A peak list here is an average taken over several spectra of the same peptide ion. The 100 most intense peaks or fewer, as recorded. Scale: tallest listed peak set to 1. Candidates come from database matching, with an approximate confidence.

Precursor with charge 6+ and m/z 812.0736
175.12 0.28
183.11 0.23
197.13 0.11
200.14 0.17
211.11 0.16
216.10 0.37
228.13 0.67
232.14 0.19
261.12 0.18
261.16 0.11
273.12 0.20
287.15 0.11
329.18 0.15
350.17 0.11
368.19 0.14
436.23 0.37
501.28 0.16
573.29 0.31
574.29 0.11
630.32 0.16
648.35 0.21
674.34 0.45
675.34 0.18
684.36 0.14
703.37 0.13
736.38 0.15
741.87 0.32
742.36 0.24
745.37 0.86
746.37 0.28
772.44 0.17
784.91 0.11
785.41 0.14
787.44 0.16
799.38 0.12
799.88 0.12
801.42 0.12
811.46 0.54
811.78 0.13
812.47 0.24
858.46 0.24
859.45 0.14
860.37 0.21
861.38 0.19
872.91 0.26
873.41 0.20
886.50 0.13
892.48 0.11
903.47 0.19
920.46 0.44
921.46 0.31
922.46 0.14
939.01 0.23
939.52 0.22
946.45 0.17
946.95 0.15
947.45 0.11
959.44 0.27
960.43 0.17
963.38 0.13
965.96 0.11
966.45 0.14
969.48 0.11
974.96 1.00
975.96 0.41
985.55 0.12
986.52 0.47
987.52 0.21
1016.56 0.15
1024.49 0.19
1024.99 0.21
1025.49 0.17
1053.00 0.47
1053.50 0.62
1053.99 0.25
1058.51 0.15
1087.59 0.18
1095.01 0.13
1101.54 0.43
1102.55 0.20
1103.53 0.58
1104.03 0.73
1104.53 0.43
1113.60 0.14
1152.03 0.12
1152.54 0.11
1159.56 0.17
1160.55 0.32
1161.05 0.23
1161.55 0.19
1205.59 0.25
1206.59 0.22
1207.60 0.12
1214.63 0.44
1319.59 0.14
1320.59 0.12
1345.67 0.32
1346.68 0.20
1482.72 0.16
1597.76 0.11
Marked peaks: y1 +R = 175.12, y2 +G = 232.14, y8 = 772.44, y9 +M = 903.47, y10 +L = 1016.56, y11 +A = 1087.59, y31^2 = 1482.72, y23-H2O^2 = 1103.53, y28-NH3^2 = 1345.67, y23-H2O^2 M+1 = 1104.03, y23-H2O^2 M+2 = 1104.53
Hits:
* STPDGDVTAVNDLN[Deamidated]FSLRAGETLGIVGESGSGKSQTAFALMGLLAAN[Deamidated]GR [30%]
* STPDGDVTAVN[Deamidated]DLNFSLRAGETLGIVGESGSGKSQTAFALMGLLAAN[Deamidated]GR [30%]

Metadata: The sample comes from Escherichia coli. Fragment ions were generated by HCD.